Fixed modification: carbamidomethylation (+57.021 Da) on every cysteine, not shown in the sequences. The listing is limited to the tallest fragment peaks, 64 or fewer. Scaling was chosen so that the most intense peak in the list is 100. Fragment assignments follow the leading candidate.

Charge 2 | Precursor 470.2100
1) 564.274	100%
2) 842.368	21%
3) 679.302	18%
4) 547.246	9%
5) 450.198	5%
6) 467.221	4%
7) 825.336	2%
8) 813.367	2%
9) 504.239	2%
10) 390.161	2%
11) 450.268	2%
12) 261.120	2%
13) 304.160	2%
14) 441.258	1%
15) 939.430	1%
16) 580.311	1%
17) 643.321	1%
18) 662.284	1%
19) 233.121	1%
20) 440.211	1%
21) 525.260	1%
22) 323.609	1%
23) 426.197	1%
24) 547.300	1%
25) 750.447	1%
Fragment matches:
- b2, 261.120
- y2, 304.160
- int PYE, 390.161
- y3-NH3, 450.198
- y3, 467.221
- y4-NH3, 547.246
- y4, 564.274
- y5-NH3, 662.284
- y5, 679.302
- y6-NH3, 825.336
- y6, 842.368
Proposed peptide: PYDPYER (confidence 0.99)
Modified residues: none; Calculated mass: 938.4134 Da; Share of listed intensity explained: 90%; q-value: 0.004; Protein's organism: Mus musculus; Precursor neutral mass: 938.405 Da; Termini: one end was not made by the enzyme

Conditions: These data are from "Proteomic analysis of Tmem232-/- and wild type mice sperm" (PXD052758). The sample was sourced from Mus musculus. Conditions of this sample: material: sperm from caudal epididymis; time: 8 weeks old; multiplexed genotypes: Tmem232 knockout and wild type. The peptides result from digestion with trypsin. The spectra were recorded on timsTOF Pro. Charge deconvolution was applied to those fragments whose charge was readable.